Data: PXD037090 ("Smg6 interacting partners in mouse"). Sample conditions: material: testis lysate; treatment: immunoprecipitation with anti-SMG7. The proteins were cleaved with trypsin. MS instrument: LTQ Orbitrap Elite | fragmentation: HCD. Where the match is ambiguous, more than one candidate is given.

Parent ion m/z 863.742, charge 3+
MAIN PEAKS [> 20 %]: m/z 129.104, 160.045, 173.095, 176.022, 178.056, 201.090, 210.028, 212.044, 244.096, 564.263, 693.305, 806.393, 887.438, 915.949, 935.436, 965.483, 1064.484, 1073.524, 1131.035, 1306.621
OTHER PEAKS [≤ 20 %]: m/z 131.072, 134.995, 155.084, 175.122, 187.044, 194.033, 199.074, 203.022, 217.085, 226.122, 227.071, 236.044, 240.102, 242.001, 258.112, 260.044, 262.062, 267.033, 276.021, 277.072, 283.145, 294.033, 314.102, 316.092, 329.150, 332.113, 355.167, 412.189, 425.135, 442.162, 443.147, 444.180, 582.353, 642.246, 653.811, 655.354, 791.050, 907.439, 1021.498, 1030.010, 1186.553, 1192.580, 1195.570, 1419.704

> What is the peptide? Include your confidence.
AEQDSEVGPQEINKEELEGNSMR
Match confidence: 0.90
Next best: nothing close

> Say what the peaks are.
{"y16++": 915.95, "y17++": 965.48, "a2": 173.10, "b2": 201.09, "y5": 564.26, "y15++": 887.44, "int. QD": 244.10, "y19++": 1073.52, "y9": 1064.48, "y20++": 1131.04, "y6": 693.31, "y7": 806.39, "y8": 935.44, "y11": 1306.62, "y16-NH3++": 907.44, "int. PQ": 226.12, "b3": 329.15, "int. GP": 155.08, "y1": 175.12, "int. GPQE": 412.19, "y21-NH3++": 1186.55, "y18++": 1030.01, "y12": 1419.70, "b4": 444.18, "y10": 1192.58, "int. EQ-H2O": 240.10, "int. PQE": 355.17, "int. SE-H2O": 199.07, "int. DSE-H2O": 314.10, "int. SE": 217.09, "y18-NH3++": 1021.50, "int. EQ": 258.11, "b6-H2O": 642.25, "int. DSE": 332.11, "int. GPQ": 283.15, "y11++": 653.81}

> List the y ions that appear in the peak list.
y1, y5, y6, y7, y8, y9, y10, y11, y12, y15, y16, y17, y18, y19 and y20.